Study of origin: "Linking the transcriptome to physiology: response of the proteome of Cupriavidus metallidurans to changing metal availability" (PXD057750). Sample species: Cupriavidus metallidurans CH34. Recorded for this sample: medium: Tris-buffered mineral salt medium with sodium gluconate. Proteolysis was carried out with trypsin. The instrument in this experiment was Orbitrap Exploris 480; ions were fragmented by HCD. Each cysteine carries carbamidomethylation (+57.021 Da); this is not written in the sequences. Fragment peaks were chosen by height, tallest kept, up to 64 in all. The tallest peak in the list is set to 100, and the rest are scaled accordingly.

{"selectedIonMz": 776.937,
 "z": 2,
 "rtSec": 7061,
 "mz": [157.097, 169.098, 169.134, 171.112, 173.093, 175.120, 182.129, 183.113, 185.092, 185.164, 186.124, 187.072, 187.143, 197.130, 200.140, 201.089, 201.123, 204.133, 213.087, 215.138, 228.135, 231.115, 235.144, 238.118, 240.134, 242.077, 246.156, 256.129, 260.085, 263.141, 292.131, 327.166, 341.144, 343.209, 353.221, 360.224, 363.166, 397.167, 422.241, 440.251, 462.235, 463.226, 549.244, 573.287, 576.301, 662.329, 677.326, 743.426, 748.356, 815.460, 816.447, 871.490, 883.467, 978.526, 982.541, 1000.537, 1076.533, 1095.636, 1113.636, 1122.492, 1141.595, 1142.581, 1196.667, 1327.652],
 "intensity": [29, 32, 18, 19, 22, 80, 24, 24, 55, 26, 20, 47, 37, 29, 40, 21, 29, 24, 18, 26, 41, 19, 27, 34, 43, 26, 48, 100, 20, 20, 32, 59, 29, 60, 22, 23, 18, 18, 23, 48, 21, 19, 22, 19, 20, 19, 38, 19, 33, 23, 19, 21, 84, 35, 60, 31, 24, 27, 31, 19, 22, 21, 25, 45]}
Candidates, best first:
* SPAALLEQLQAAGVGK | 99%
Monoisotopic mass: 1551.8621 Da
Share of listed intensity explained: 32%
Backbone bonds with an ion: 7 of 15
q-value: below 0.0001
Species: Cupriavidus metallidurans
Precursor neutral mass: 1551.859 Da
Peak identities:
a2: 157.097
b2: 185.092
y2-H2O: 186.124
y2: 204.133
a3: 228.135
b3-H2O: 238.118
internal PAA: 240.134
b3: 256.129
b4: 327.166
internal PAAL: 353.221
y4: 360.224
b5-H2O: 422.241
b5: 440.251
y10-H2O: 982.541
y10: 1000.537
y11: 1113.636